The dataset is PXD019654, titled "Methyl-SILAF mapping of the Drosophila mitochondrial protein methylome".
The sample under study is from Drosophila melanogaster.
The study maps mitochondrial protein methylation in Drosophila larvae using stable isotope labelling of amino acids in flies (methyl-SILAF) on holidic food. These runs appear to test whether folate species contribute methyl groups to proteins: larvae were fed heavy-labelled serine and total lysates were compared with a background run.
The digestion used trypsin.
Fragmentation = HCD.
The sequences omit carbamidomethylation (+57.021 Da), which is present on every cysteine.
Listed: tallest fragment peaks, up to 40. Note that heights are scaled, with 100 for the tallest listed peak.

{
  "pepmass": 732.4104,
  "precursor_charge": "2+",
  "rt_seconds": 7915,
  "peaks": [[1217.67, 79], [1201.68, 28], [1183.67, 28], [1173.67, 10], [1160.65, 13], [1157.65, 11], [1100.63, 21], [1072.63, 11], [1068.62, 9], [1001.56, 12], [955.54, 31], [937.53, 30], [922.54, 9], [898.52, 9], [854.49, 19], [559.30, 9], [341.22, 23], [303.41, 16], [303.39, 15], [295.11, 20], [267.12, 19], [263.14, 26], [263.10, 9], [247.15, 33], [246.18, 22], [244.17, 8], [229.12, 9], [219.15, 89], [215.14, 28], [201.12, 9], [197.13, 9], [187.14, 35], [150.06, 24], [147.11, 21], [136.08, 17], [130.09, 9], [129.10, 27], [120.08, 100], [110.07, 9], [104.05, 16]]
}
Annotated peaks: 104.05 [imm. M]; 120.08 [imm. F]; 150.06 [y_1]; 187.14 [int(TI-CO)]; 197.13 [int(PV)]; 201.12 [int(VT)]; 215.14 [int(TI)]; 219.15 [a_2]; 247.15 [b_2]; 263.14 [y_2]; 898.52 [y_8-H2O]; 1001.56 [b_9]; 1072.63 [a_10]; 1100.63 [b_10]; 1160.65 [y_10]; 1183.67 [b_11-H2O]; 1201.68 [b_11]; 1217.67 [y_11]
Peptide call: FVGPFTRPVVTIM
Reliability: 99%
Modified residues: none
Calculated monoisotopic mass: 1462.8006 Da
Mass error: +3.8 ppm
Bonds covered: 6 of 12
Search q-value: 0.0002
Neutral mass: 1462.806 Da
Peptide ends: one end was not made by the enzyme
Order not shown by the fragments: F1-V2, P4-V9